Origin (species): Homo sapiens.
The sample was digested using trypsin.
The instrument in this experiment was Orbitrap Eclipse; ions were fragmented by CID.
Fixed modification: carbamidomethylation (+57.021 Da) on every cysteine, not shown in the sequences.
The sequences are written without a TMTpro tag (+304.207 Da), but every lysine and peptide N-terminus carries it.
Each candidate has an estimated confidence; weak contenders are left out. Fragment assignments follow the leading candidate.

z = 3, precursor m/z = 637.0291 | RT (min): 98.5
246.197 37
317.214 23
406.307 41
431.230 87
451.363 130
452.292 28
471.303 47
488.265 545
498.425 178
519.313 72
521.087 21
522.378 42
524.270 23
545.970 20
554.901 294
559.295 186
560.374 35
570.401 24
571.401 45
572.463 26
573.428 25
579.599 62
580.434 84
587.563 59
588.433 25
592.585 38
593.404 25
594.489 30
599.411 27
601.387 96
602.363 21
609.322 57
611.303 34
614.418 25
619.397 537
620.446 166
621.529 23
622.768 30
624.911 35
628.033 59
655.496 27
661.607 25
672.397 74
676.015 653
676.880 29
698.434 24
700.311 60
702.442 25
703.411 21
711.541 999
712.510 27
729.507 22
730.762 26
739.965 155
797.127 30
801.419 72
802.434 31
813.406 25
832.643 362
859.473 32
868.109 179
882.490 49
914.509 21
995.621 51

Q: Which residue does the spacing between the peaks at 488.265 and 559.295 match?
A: Observed 71.030, residue mass 71.037, matched to alanine (A).

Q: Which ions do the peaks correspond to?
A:
431.230,y4
488.265,y5 +G
559.295,y6 +A
801.419,y8 +EL
914.509,y9 +L
882.490,b5
802.434,y8 13C

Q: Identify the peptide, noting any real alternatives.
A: YLTAEILELAGNAAR
Conf.: 0.99

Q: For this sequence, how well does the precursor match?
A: Calc. m/z 637.0286, error +0.7 ppm.